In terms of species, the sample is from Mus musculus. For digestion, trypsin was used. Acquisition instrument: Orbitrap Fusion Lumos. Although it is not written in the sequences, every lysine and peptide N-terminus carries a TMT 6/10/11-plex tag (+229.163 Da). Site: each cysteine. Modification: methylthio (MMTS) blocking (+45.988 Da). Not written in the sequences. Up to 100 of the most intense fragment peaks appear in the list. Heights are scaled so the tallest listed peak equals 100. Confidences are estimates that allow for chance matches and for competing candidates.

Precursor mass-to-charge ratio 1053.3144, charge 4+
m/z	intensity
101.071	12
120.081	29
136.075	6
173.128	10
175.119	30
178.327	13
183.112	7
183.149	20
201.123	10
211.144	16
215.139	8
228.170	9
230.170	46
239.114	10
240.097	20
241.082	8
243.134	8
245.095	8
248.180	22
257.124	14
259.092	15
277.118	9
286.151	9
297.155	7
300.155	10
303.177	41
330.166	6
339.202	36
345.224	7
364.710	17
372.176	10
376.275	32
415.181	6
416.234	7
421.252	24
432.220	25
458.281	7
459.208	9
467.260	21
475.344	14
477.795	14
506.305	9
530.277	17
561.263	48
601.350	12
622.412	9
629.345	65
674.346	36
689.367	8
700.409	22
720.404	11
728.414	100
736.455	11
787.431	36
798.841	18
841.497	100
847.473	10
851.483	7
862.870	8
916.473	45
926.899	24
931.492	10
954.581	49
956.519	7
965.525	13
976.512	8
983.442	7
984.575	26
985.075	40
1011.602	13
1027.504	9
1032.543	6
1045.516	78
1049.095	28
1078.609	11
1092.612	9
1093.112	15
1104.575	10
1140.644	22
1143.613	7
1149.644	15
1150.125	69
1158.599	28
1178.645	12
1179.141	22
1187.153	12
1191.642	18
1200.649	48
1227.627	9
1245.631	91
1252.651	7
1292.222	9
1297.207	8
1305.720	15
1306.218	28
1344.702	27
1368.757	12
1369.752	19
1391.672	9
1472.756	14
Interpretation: GENVVLLGEIDLEKESDTPLQQVSIEEILEEQR - 99%
Modified residues: only the fixed ones; Theoretical neutral mass: 4209.2310 Da; Mass error: -0.6 ppm; Matched intensity: 74%; Source protein: U6 snRNA-associated Sm-like protein LSm1 (Lsm1, Q8VC85); Protein's organism: Mus musculus; Measured neutral mass: 4209.228 Da
Ions assigned: 101.071 imm(Q); 173.128 int. SI-CO; 175.119 y1+; 183.112 int. SI-H2O; 183.149 int. PL-CO; 201.123 int. SI; 211.144 int. PL; 215.139 int. EI-CO; 230.170 cleaved tag; 241.082 int. EE-H2O; 243.134 int. EI; 257.124 int. QQ; 259.092 int. EE; 286.151 y2-NH3+; 300.155 int. LGE; 303.177 y2+; 330.166 int. SIE; 339.202 int. PLQ; 372.176 int. IEE; 415.181 int. GEID; 416.234 b2+; 432.220 y3+; 459.208 int. SIEE; 467.260 int. PLQQ; 530.277 b3+; 561.263 y4+; 601.350 a4+; 629.345 b4+; 674.346 y5+; 689.367 int. KESD; 728.414 b5+; 787.431 y6+; 841.497 b6+; 916.473 y7+; 954.581 b7+; 984.575 b14++; 985.075 b14++ isotope; 1011.602 b8+; 1027.504 y8-H2O+; 1045.516 y8+; 1049.095 b15++; 1092.612 b16++; 1093.112 b16++ isotope; 1140.644 b9+; 1150.125 b17++; 1158.599 y9+; 1191.642 b18-H2O++; 1200.649 b18++; 1227.627 y10-H2O+; 1245.631 y10+; 1297.207 b20-NH3++; 1305.720 b20++; 1306.218 b20++ isotope; 1344.702 y11+; 1368.757 b11+; 1369.752 b21++; 1472.756 y12+